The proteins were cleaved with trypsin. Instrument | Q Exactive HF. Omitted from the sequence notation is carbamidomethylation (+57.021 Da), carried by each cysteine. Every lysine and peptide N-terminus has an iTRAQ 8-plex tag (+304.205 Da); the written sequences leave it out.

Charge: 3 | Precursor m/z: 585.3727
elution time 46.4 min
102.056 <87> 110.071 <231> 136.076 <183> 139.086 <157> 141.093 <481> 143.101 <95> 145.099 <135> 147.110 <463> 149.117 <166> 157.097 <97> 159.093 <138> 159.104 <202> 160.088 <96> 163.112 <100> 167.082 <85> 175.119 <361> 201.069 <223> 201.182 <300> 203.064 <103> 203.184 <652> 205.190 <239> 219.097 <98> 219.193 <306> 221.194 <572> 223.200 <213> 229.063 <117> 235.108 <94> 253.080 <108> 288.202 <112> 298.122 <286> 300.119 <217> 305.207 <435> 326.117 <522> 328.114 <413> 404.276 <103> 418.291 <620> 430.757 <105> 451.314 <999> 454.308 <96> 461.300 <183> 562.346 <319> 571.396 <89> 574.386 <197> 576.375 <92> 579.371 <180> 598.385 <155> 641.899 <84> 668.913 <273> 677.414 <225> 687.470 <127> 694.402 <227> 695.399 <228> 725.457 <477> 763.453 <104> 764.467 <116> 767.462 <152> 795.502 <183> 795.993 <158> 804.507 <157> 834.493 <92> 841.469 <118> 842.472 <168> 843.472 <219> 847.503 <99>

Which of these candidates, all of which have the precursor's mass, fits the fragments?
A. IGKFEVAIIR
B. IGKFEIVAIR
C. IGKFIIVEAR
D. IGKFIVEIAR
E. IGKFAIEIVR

A. Matches (b and y ions) = 9 for A, 7 for B, 5 for C, 5 for D and 5 for E.

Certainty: 0.99
What each peak is: b1 = 418.291, b8-NH3(2+) = 725.457, y1 = 175.119, y9(2+) = 668.913, b7(2+) = 677.414, p-H2O(3+) = 579.371, y2 = 288.202, y7 = 847.503, b3(2+) = 454.308, y5 = 571.396, imm(E) = 102.056, b6(2+) = 641.899